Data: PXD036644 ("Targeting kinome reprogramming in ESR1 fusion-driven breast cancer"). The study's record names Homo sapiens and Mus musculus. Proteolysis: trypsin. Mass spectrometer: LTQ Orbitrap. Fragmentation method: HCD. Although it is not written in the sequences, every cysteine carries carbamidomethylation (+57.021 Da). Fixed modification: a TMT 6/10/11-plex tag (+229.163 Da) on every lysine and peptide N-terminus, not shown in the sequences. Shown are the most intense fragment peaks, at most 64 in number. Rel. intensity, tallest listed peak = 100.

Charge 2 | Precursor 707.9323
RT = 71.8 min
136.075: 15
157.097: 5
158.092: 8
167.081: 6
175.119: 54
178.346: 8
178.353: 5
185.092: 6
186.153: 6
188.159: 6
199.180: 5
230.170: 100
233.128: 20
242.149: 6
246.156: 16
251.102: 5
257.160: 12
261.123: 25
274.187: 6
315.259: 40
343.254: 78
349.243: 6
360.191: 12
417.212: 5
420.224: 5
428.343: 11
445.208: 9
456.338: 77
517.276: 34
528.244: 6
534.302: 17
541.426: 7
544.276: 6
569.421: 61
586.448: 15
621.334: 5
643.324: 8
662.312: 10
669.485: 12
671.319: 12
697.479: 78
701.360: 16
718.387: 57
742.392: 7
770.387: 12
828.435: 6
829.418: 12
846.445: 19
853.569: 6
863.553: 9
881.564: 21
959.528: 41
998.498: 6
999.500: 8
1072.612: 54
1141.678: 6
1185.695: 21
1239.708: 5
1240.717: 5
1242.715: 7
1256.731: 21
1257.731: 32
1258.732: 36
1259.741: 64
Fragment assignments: 175.119 -> y1 +R, 274.187 -> y2 +V, 534.302 -> y4 +PY, 621.334 -> y5 +S, 718.387 -> y6 +P, 846.445 -> y7 +Q, 959.528 -> y8 +L, 1072.612 -> y9 +L, 343.254 -> b1 +L, 456.338 -> b2 +L, 569.421 -> b3 +L, 697.479 -> b4 +Q, 881.564 -> b6 +PS, 1141.678 -> b8 +PY, 158.092 -> y1-NH3, 257.160 -> y2-NH3, 420.224 -> y3-NH3, 517.276 -> y4-NH3, 701.360 -> y6-NH3, 828.435 -> y7-H2O, 829.418 -> y7-NH3, 863.553 -> b6-H2O, 315.259 -> a1, 428.343 -> a2, 541.426 -> a3, 669.485 -> a4, 853.569 -> a6, 157.097 -> int(PS-CO), 167.081 -> int(PS-H2O), 185.092 -> int(PS), 233.128 -> int(PY-CO), 242.149 -> int(LQ), 261.123 -> int(PY), 360.191 -> int(PYV), 445.208 -> int(PSPY), 544.276 -> int(PSPYV), 136.075 -> imm. Y, 230.170 -> cleaved tag
Best candidate: LLLQPSPYVR (prob. 0.99)
PTMs: only the fixed ones
Elemental formula: C64[13C]4H112N15[15N]O16
Monoisotopic mass: 1413.8547 Da
Precursor mass error: -3.3 ppm
Matched intensity: 74%
Bond coverage: 8 of 9
Observed mass: 1413.850 Da
Residues the ladder does not order: P7-Y8